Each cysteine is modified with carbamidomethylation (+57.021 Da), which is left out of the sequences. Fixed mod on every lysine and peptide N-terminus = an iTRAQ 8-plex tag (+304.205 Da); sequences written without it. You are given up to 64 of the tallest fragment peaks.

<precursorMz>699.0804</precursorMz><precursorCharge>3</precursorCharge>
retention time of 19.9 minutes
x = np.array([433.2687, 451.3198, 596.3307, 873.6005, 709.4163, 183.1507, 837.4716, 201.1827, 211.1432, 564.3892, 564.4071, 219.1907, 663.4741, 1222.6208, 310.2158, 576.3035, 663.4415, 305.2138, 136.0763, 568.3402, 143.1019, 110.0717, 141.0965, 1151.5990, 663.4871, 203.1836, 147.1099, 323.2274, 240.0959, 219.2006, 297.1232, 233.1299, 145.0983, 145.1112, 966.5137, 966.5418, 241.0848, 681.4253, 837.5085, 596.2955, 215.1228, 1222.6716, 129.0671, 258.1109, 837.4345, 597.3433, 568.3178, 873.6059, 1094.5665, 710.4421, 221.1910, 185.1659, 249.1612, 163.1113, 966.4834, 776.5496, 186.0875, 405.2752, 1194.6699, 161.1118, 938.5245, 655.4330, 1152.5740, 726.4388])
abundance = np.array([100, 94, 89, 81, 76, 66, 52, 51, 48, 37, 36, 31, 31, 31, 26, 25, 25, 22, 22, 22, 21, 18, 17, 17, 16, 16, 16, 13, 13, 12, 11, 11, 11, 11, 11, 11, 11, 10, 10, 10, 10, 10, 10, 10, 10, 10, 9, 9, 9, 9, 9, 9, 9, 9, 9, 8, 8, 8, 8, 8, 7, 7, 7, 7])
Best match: QYIQEQGAPIVIK
Assignment confidence: 99%
Molecular formula: C82[13C]14H159N23[15N]2O26 | Theoretical neutral mass: 2094.2298 Da | Error: -5.0 ppm | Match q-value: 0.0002 | From protein: Phosphoribosylamine--glycine ligase (Ahy_A02g005670, A0A445E7J0) | Position in protein: 225-237 | Organism: Arachis hypogaea | Neutral mass: 2094.219 Da | Order not shown by the fragments: none
Identified fragments:
433.2687  b1
451.3198  y1
596.3307  b2
709.4163  b3
837.4716  b4
211.1432  int(PI)
564.4071  y2
663.4741  y3
1222.6208  b8
136.0763  imm. Y
568.3402  a2
1151.5990  b7
966.5137  b5
681.4253  a3
873.6059  y5
1094.5665  b6
776.5496  y4
186.0875  int(QG)
405.2752  a1
938.5245  a5

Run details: Source species: Arachis hypogaea. Sample conditions: run type: fraction series; material: shell; extract: high-pH reversed-phase peptide fraction; itraq channels: mixed treatment conditions. Proteolytic enzyme: trypsin. These spectra were measured on TripleTOF 5600.